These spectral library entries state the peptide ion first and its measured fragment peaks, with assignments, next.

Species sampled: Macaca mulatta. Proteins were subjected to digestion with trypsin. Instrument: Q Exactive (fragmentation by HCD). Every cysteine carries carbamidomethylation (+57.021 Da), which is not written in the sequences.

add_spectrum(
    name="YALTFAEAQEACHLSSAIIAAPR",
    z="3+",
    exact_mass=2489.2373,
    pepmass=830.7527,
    mass=np.array([110.072,120.081,129.103,130.086,136.076,147.113,187.145,201.087,207.113,215.139,221.128,235.106,272.172,343.209,348.191,414.246,431.229,449.245,465.214,527.332,640.416,711.446,748.388,797.649,798.490,803.902,827.409,827.660,847.932,885.515,912.457,947.975,998.604,1021.510,1072.033,1128.602,1129.083,1135.658,1295.672,1366.726]),
    RelativeIntensity=np.array([55,21,13,9,68,12,8,9,56,17,10,100,21,23,17,29,14,14,13,23,11,9,10,12,13,10,8,9,31,36,25,65,16,45,39,25,17,16,11,8]),
    label=["imm. H","imm. F","","","imm. Y","","internal LT-CO","internal AE","a(2)","internal LT","","b(2)","y(2)","y(3)","b(3)","y(4)","b(4)-H2O","b(4)","","y(5)","y(6)","y(7)","y(14)²⁺","","y(8)","y(15)-NH3²⁺","","","y(16)²⁺","y(9)","y(17)²⁺","y(18)²⁺","y(10)","y(19)²⁺","y(20)²⁺","","","y(11)","","y(13)"]
)
Confidence: 0.99